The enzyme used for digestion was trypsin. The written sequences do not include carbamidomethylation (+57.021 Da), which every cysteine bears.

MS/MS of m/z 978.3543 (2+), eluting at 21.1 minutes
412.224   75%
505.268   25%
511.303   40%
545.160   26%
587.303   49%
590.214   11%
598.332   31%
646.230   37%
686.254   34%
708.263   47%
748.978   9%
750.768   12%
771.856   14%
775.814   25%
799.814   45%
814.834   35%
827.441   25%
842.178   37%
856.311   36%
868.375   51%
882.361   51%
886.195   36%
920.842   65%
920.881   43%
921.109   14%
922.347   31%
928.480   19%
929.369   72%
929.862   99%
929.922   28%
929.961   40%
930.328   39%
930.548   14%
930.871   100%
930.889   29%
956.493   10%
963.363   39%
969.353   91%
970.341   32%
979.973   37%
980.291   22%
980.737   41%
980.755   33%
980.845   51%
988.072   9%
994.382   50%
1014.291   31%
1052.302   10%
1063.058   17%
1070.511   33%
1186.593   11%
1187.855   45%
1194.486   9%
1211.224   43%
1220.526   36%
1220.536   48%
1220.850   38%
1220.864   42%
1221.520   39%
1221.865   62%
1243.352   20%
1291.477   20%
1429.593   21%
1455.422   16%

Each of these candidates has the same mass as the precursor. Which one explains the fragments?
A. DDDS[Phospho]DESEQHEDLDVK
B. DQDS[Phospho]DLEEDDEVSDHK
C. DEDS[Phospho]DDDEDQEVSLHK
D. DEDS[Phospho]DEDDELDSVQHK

D
Compare the matched b and y ions: 1 for A, 1 for B, 3 for C and 9 for D.

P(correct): 99%
Peak annotations: [(969.353, "parent-H2O++"), (412.224, "y3"), (929.369, "parent-H3PO4++"), (920.842, "y15++"), (511.303, "y4"), (856.311, "y14++"), (886.195, "b7"), (1070.511, "y9"), (598.332, "y5"), (1429.593, "y12"), (1243.352, "b10")]